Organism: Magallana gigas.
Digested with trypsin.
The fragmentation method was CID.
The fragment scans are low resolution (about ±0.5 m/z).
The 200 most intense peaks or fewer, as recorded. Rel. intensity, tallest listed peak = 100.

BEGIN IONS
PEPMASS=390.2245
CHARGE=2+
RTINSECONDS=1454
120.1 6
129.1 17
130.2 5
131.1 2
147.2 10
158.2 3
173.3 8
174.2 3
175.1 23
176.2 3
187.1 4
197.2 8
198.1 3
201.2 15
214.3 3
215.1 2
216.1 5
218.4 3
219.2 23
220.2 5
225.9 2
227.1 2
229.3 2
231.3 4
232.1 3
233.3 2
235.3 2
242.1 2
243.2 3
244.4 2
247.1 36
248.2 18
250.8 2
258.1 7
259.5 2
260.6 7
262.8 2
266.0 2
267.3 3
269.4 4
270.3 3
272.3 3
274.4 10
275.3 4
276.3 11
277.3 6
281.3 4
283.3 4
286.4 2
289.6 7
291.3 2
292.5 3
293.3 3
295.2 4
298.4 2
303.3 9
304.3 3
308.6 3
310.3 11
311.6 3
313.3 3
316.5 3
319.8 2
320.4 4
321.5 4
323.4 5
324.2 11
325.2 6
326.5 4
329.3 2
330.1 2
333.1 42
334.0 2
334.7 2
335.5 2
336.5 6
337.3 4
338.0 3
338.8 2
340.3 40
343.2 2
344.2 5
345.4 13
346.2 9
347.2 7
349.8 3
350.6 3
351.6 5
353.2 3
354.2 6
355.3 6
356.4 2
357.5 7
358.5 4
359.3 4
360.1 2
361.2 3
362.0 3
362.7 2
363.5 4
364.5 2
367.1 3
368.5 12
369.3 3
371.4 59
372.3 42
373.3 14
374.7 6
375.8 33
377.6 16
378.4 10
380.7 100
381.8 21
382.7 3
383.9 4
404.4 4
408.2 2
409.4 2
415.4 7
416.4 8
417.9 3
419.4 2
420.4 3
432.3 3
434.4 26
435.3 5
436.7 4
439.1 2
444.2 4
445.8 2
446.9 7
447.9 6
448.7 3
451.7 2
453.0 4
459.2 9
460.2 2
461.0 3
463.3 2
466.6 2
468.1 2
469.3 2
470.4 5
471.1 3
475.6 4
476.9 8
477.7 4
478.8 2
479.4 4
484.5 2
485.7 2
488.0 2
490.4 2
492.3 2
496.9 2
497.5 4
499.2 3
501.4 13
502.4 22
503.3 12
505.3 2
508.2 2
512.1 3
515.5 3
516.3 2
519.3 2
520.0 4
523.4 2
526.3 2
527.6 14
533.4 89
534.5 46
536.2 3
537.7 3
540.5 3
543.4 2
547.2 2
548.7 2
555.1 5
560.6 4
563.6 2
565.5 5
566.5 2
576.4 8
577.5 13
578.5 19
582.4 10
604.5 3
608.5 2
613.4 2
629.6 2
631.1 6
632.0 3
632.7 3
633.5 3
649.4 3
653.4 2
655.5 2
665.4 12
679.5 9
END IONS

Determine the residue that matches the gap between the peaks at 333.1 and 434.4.
The gap is 101.3, which matches threonine (T), residue mass 101.0.

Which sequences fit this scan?
FVVTGTR
Chance of being right: 0.95

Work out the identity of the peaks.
{"175.1": "y1", "219.2": "a2", "247.1": "b2", "276.3": "y2", "333.1": "y3", "380.7": "precursor-H2O^2", "434.4": "y4", "435.3": "y4 iso1", "533.4": "y5"}

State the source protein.
UspA domain-containing protein (A0A8W8LZT9), residues 118 to 124 (other genes whose proteins hold it: 6).